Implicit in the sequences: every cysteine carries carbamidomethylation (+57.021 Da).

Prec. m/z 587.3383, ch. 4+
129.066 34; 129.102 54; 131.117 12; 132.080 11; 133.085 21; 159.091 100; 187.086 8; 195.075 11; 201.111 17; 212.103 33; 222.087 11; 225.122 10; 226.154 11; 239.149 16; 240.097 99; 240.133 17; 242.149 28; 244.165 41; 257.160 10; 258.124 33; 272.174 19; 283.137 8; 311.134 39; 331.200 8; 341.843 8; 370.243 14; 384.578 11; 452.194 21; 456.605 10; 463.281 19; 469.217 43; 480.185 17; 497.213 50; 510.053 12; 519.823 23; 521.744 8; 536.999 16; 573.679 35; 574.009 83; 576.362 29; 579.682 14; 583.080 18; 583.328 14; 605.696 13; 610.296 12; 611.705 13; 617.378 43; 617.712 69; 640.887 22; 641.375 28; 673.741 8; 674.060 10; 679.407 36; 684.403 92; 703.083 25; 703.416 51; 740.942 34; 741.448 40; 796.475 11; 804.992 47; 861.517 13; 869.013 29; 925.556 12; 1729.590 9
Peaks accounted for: 244.165 is y2+ +PK, 331.200 is y3+ +S, 925.556 is y8+, 463.281 is y8++, 519.823 is y9++ +I, 576.362 is y10++ +L, 384.578 is y10+++, 640.887 is y11++ +E, 684.403 is y12++ +S, 456.605 is y12+++, 740.942 is y13++ +I, 804.992 is y14++ +K, 536.999 is y14+++, 869.013 is y15++ +Q, 579.682 is y15+++, 617.378 is y16+++ +I, 679.407 is y17+++ +W, 703.083 is y18+++ +A, 240.097 is b2+ +[Gln->pyro-Glu]-QQ, 311.134 is b3+ +A, 497.213 is b4+ +W, 610.296 is b5+ +I, 129.102 is y1-H2O+, 226.154 is y2-H2O+, 796.475 is y14-NH3++, 222.087 is b2-H2O+, 480.185 is b4-NH3+, 212.103 is a2+, 283.137 is a3+, 469.217 is a4+, 583.080 is precursor-NH3++++, 242.149 is int IQ, 257.160 is int QK, 258.124 is int AW, 370.243 is int IQK, 159.091 is W immonium, 583.328 is precursor-NH3++++ M+1, 617.712 is y16+++ M+1, 703.416 is y18+++ M+1, 741.448 is y13++ M+1
Best hit: [Gln->pyro-Glu]-QQAWIQKISELIKRPNVSPK
Confidence: confident
Next best: none in contention
Calculated monoisotopic mass: 2345.3219 Da | Explained intensity: 74% | Bond coverage: 13 of 19 | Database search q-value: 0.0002 | Protein match: Cell growth-regulating nucleolar protein (LYAR, Q9NX58) | Protein's organism: Homo sapiens | Measured neutral mass: 2345.324 Da

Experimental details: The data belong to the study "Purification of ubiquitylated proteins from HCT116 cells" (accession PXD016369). The sample material stems from Homo sapiens. The study asks which proteins become ubiquitylated when human colon carcinoma cells are exposed to hyperosmotic stress. HCT116 cells were treated with 0.2 M sucrose for 0, 15 or 30 min in two biological replicate experiments, and di-Gly (ubiquitin remnant) peptides were profiled label-free. The peptides result from digestion with trypsin. The data come from Q Exactive.